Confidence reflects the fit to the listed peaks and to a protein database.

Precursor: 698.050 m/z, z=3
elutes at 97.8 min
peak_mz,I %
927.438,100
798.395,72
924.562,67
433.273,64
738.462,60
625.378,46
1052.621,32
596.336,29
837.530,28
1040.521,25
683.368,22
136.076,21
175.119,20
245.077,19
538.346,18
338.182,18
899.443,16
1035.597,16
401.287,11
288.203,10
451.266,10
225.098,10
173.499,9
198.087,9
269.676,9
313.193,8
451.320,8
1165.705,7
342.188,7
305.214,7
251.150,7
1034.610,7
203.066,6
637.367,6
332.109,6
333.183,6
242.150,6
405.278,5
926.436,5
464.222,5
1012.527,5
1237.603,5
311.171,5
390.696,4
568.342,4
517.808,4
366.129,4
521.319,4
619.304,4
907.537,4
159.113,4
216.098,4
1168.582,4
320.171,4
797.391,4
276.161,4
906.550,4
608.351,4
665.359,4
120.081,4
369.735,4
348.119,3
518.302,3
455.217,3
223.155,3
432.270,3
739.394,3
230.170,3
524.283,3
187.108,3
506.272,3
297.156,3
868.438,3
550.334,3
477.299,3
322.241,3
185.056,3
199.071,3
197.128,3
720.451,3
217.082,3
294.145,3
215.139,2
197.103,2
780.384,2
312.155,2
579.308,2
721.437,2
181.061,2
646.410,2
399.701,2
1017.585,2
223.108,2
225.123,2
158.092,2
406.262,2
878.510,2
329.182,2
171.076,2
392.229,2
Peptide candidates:
- (tmtpro)-QYSDELQSVISHLLR: 99%
Molecular formula: C86[13C]7H151N23[15N]2O29 | Theoretical neutral mass: 2091.1285 Da | Share of listed intensity explained: 87% | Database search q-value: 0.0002 | Precursor neutral mass: 2091.128 Da | Order taken from the database: none
Identified fragments:
136.08 immonium Y
158.09 y1-NH3
159.11 internal-SV-CO
175.12 y1
185.06 internal-SD-H2O
187.11 internal-SV
197.10 internal-SH-CO
198.09 internal-QS-H2O
203.07 internal-SD
216.10 internal-QS
217.08 internal-DE-CO
223.16 internal-HL-CO
225.10 internal-SH
242.15 internal-LQ
245.08 internal-DE
251.15 internal-HL
269.68 y4^2+
288.20 y2
305.21 intact tag
311.17 internal-LQS-H2O
313.19 y5^2+
320.17 internal-ISH-H2O
329.18 internal-LQS
332.11 internal-SDE
338.18 internal-ISH
348.12 internal-YSD-H2O
366.13 internal-YSD
369.74 y6^2+
401.29 y3
405.28 a1
433.27 b1
451.27 internal-ISHL
517.81 y9-H2O^2+
518.30 y9-NH3^2+
521.32 y4-NH3
538.35 y4
568.34 a2
579.31 b2-NH3
596.34 b2
608.35 y5-NH3
625.38 y5
665.36 b3-H2O
683.37 b3
720.45 y6-H2O
721.44 y6-NH3
738.46 y6
780.38 b4-H2O
798.40 b4
837.53 y7
899.44 a5
906.55 y8-H2O
907.54 y8-NH3
924.56 y8
927.44 b5
1012.53 a6
1034.61 y9-H2O
1035.60 y9-NH3
1040.52 b6
1052.62 y9
1165.71 y10
1168.58 b7
1237.60 b8-H2O

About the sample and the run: Sampled organism(s): Rattus norvegicus. Sample conditions: material: whole brain. The peptides result from digestion with trypsin. The instrument was Orbitrap Fusion, and the fragmentation method was HCD.